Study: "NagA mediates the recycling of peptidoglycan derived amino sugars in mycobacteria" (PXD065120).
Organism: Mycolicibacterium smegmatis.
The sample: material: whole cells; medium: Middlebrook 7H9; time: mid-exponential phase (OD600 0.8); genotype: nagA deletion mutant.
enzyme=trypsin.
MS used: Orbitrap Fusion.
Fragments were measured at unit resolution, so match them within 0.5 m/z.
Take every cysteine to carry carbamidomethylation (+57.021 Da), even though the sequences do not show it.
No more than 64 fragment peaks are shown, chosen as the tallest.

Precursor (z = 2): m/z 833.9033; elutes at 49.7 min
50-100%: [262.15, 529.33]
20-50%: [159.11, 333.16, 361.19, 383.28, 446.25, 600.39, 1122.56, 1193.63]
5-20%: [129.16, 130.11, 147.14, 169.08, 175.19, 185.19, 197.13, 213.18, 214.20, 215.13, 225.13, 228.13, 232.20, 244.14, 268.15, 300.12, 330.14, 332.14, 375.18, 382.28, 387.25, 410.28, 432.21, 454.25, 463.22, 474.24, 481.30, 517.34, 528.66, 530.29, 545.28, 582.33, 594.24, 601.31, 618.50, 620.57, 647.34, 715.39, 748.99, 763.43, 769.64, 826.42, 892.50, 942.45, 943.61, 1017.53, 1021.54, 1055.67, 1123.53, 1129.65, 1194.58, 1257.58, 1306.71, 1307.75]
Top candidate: GGM[+15.9949]VLATEEYAPAVDK
Conf.: 0.99
Formula: C72H115N17O26S
Calculated monoisotopic mass: 1665.7920 Da
Explained intensity: 58%
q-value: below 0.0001
Taxon: Mycolicibacterium smegmatis
Observed mass: 1665.792 Da
Fragment annotation: 129.16 -> y1-H2O; 147.14 -> y1; 262.15 -> y2 or b3; 333.16 -> a4; 361.19 -> y3 or b4; 432.21 -> y4; 446.25 -> a5; 474.24 -> b5; 517.34 -> a6; 529.33 -> y5; 530.29 -> y5 13C; 545.28 -> b6; 582.33 -> y6-H2O; 600.39 -> y6; 601.31 -> y6 13C; 618.50 -> a7; 763.43 -> y7; 892.50 -> y8; 1021.54 -> y9; 1122.56 -> y10; 1123.53 -> y10 13C; 1193.63 -> y11; 1194.58 -> y11 13C; 1306.71 -> y12; 1307.75 -> y12 13C